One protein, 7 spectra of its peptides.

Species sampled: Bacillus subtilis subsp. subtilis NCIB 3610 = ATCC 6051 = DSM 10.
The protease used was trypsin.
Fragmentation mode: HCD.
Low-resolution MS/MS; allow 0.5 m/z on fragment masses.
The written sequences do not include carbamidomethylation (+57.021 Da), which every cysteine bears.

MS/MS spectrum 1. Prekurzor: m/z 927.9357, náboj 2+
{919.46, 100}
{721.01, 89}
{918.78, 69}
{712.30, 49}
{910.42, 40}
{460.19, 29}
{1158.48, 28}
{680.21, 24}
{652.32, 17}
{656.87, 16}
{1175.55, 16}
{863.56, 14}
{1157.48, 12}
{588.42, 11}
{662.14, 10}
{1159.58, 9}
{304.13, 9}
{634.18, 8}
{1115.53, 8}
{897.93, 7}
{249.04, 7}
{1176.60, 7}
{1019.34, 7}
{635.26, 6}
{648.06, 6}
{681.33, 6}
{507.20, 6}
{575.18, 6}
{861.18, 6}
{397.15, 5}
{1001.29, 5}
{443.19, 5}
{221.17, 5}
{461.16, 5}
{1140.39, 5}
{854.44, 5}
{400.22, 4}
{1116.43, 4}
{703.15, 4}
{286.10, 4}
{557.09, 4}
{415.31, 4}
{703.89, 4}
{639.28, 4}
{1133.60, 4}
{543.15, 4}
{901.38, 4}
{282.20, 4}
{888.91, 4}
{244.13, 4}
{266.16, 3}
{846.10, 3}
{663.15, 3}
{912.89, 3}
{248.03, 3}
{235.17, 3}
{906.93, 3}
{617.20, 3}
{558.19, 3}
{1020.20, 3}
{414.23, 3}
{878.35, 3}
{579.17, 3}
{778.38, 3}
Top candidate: EGLDQHPSISSEDRER
Assignment confidence: 99%
Not ruled out: -
Peaks accounted for: 282.20 is b3-H2O; 286.10 is y2-H2O; 304.13 is y2; 397.15 is b4-H2O; 415.31 is b4; 443.19 is y3-NH3; 460.19 is y3; 461.16 is y3 13C; 543.15 is b5; 575.18 is y4; 588.42 is y10(2+); 652.32 is a6; 656.87 is y11(2+); 662.14 is b6-H2O; 680.21 is b6; 681.33 is b6 13C; 721.01 is y12(2+); 778.38 is y13(2+); 863.56 is y15(2+); 878.35 is y7; 918.78 is parent-H2O(2+); 1133.60 is b11-H2O; 1157.48 is y10-H2O; 1158.48 is y10-NH3; 1159.58 is y10-NH3 13C; 1175.55 is y10; 1176.60 is y10 13C

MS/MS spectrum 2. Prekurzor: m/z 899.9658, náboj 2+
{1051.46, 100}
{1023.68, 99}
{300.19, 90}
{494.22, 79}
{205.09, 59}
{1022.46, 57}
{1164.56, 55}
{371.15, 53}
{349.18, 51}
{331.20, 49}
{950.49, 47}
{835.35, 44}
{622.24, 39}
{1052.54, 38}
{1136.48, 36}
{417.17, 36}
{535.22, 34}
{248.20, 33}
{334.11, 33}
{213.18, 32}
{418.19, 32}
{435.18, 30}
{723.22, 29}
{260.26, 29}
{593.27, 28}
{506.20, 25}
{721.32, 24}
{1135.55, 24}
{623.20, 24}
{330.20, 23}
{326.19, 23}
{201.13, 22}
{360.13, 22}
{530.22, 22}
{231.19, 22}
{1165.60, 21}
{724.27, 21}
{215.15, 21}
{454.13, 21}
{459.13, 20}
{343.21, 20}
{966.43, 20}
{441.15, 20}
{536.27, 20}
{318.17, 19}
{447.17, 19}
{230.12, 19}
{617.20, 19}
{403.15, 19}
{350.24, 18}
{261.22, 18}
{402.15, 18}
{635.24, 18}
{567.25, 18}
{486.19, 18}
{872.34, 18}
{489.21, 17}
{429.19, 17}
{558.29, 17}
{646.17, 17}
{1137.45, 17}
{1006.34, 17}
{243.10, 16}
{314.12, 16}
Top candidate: GLEAYTLTDNGAVYAIK
Assignment confidence: 99%
Not ruled out: -
Peaks accounted for: 243.10 is y2-NH3; 260.26 is y2; 300.19 is b3; 314.12 is y3-NH3; 331.20 is y3; 343.21 is a4; 371.15 is b4; 494.22 is y4; 506.20 is a5; 593.27 is y5; 617.20 is b6-H2O; 635.24 is b6; 721.32 is y7; 835.35 is y8; 950.49 is y9; 1051.46 is y10; 1052.54 is y10 13C; 1135.55 is b11; 1164.56 is y11; 1165.60 is y11 13C

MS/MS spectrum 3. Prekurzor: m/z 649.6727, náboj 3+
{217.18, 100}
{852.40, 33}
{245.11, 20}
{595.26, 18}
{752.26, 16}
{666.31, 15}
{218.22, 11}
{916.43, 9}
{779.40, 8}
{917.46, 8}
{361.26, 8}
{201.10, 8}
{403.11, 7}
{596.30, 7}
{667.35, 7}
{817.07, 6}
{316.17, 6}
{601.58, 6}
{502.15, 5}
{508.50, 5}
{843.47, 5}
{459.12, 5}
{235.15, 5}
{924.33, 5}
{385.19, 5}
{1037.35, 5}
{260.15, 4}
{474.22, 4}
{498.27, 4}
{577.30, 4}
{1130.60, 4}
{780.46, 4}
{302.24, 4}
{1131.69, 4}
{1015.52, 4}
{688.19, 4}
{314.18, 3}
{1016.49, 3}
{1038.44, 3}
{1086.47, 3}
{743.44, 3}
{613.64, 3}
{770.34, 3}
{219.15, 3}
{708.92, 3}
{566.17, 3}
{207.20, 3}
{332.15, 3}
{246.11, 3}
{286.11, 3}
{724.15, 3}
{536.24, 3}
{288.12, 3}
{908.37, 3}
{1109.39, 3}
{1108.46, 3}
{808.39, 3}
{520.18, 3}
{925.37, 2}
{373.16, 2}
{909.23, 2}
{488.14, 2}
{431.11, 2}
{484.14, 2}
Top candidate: MIAESDVADVHIAPHTLK
Assignment confidence: 99%
Not ruled out: -
Peaks accounted for: 217.18 is a2; 245.11 is b2; 260.15 is y2; 288.12 is a3; 316.17 is b3; 361.26 is y3; 498.27 is y4; 577.30 is y5-H2O; 595.26 is y5; 596.30 is y5 13C; 666.31 is y6; 667.35 is y6 13C; 752.26 is y14(2+); 779.40 is y7; 780.46 is y7 13C; 852.40 is y16(2+); 908.37 is y17(2+); 916.43 is y8; 1015.52 is y9; 1130.60 is y10

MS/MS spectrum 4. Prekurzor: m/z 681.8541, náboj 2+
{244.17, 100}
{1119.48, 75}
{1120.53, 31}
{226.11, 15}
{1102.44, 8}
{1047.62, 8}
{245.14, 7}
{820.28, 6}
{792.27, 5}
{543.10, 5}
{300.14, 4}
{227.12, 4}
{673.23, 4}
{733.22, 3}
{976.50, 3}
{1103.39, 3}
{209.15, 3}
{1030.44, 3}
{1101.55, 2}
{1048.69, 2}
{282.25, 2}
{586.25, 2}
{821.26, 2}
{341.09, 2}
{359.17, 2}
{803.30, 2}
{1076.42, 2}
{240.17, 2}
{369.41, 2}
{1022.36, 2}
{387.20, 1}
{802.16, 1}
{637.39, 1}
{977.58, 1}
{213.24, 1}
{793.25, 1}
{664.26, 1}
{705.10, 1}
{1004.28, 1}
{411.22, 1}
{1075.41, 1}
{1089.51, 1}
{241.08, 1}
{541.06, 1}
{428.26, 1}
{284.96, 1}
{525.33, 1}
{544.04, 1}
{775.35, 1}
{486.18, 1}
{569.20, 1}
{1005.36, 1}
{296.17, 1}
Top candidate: RTGIGTFSPSDPK
Assignment confidence: 99%
Not ruled out: -
Peaks accounted for: 226.11 is y2-H2O; 244.17 is y2; 341.09 is y3-H2O; 359.17 is y3; 543.10 is y5; 544.04 is y5 13C; 586.25 is b6; 733.22 is b7; 792.27 is a8; 820.28 is b8; 821.26 is b8 13C; 976.50 is a10; 1030.44 is y10-H2O; 1101.55 is b11-H2O; 1102.44 is b11-NH3; 1103.39 is b11-NH3 13C; 1119.48 is b11; 1120.53 is b11 13C

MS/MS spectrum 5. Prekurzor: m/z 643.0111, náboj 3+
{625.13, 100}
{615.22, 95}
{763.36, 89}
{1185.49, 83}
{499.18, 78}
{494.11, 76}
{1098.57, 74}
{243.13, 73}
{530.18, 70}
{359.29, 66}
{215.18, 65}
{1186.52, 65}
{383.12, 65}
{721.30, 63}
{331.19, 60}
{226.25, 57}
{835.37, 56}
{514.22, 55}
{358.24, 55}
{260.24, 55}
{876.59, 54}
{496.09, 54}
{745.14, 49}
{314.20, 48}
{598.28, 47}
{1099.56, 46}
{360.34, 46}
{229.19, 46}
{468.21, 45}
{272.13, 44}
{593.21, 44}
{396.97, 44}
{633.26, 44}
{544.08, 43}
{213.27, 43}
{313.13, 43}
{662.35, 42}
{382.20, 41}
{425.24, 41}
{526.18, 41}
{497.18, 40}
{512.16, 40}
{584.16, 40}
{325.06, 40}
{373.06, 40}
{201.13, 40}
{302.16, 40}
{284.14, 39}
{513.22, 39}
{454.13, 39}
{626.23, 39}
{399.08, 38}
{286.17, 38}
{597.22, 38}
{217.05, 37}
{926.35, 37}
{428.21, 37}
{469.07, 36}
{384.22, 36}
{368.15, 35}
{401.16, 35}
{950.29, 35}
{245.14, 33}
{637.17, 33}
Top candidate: KGLEAYTLTDNGAVYAIK
Assignment confidence: 99%
Not ruled out: -
Peaks accounted for: 260.24 is y2; 313.13 is y3-H2O; 331.19 is y3; 382.20 is b7(2+); 428.21 is b4; 494.11 is y4; 499.18 is b5; 526.18 is y10(2+); 593.21 is y5; 633.26 is y12(2+); 637.17 is parent-H2O(3+); 662.35 is b6; 721.30 is y7; 763.36 is b7; 835.37 is y8

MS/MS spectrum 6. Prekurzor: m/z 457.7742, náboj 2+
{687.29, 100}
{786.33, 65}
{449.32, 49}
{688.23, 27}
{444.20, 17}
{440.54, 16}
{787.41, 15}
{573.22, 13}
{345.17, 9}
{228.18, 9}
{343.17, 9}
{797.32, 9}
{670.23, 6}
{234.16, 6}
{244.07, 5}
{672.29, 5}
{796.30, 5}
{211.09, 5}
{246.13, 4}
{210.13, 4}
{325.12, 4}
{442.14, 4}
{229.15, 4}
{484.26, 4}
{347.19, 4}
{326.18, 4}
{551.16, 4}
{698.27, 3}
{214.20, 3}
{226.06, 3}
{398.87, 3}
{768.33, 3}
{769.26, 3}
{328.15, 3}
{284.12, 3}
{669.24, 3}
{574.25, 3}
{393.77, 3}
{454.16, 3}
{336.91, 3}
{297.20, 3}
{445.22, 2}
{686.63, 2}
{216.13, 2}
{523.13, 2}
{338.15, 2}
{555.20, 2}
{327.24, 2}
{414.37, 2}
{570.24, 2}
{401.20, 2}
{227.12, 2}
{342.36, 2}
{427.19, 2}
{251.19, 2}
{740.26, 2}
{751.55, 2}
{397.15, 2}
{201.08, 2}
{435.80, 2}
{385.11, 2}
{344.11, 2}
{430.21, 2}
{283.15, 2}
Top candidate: KVNEVVAR
Assignment confidence: 99%
Not ruled out: -
Peaks accounted for: 210.13 is b2-H2O; 211.09 is b2-NH3; 228.18 is b2; 246.13 is y2; 325.12 is b3-NH3; 328.15 is y3-NH3; 345.17 is y3; 444.20 is y4; 445.22 is y4 13C; 454.16 is b4-NH3; 555.20 is y5-H2O; 570.24 is b5; 573.22 is y5; 574.25 is y5 13C; 670.23 is y6-NH3; 687.29 is y6; 688.23 is y6 13C; 768.33 is y7-H2O; 786.33 is y7; 787.41 is y7 13C

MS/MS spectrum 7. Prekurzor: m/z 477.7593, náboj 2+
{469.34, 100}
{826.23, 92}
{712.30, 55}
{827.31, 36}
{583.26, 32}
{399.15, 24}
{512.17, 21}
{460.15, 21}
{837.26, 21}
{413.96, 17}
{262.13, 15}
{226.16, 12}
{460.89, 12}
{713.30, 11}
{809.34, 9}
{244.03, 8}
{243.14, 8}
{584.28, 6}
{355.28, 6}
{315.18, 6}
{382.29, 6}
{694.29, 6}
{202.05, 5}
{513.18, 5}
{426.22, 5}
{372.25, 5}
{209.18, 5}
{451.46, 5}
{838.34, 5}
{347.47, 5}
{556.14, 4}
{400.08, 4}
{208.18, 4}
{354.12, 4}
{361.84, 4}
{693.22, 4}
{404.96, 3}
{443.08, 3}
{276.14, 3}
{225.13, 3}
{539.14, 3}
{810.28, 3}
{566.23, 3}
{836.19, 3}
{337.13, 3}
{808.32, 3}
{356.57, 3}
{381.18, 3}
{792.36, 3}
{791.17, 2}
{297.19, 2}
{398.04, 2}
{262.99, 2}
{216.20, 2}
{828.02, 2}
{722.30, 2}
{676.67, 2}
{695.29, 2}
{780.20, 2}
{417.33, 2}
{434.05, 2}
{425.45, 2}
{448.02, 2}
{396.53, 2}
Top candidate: KNEALHSR
Assignment confidence: 99%
Not ruled out: -
Peaks accounted for: 225.13 is b2-H2O; 226.16 is b2-NH3; 243.14 is b2; 262.13 is y2; 354.12 is b3-H2O; 372.25 is b3; 381.18 is y3-H2O; 399.15 is y3; 400.08 is y3 13C; 413.96 is y7(2+); 426.22 is b4-NH3; 443.08 is b4; 512.17 is y4; 513.18 is y4 13C; 539.14 is b5-NH3; 566.23 is y5-NH3; 583.26 is y5; 584.28 is y5 13C; 693.22 is b6; 694.29 is y6-H2O; 712.30 is y6; 713.30 is y6 13C; 808.32 is y7-H2O; 809.34 is y7-NH3; 810.28 is y7-NH3 13C; 826.23 is y7; 827.31 is y7 13C

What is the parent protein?
ATP-dependent protease PrkA (prkA, P39134).

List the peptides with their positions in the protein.
KGLEAYTLTDNGAVYAIK (117-134), GLEAYTLTDNGAVYAIK (118-134), RTGIGTFSPSDPK (197-209), KNEALHSR (307-314), MIAESDVADVHIAPHTLK (336-353), EGLDQHPSISSEDRER (441-456), KVNEVVAR (599-606).

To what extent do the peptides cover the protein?
The covered part amounts to 81 of 631 residues (13%).